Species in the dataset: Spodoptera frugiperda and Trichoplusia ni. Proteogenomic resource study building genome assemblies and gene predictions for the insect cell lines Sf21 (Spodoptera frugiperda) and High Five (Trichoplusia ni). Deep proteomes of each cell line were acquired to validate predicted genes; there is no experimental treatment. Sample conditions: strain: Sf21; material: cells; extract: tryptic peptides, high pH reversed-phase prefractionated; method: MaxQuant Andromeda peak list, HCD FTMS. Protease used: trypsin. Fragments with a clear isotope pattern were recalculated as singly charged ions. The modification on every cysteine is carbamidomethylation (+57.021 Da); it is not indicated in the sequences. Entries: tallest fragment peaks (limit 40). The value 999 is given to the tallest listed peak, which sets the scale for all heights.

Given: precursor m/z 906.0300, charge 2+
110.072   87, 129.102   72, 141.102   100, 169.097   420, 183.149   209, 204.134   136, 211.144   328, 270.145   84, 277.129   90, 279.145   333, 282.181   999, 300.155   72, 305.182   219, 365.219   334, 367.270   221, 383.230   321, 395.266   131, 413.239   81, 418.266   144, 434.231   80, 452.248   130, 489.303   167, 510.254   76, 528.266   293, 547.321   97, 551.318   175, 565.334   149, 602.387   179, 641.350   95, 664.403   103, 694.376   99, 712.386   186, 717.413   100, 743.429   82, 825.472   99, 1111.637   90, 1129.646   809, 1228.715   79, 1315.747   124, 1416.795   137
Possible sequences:
1. LPALTSVPTTLDLALTGK (0.99)
Mods: none
Formula: C82H143N19O26
Error: +0.2 ppm
Bonds covered: 12 of 17
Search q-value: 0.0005
Observed mass: 1810.045 Da
Residues the ladder does not order: L1-P2, P8-L11, G17-K18
Marked peaks: 129.102 y1-H2O; 141.102 int(PA-CO); 169.097 int(PA); 183.149 a2; 204.134 y2; 211.144 b2; 282.181 b3; 300.155 int(PTT); 305.182 y3; 367.270 a4; 383.230 int(PALT); 395.266 b4; 413.239 int(PTTL); 418.266 y4; 489.303 y5; 528.266 int(PTTLD); 602.387 y6; 641.350 int(PTTLDL); 664.403 b7-H2O; 717.413 y7; 1111.637 y11-H2O; 1129.646 y11; 1228.715 y12; 1315.747 y13; 1416.795 y14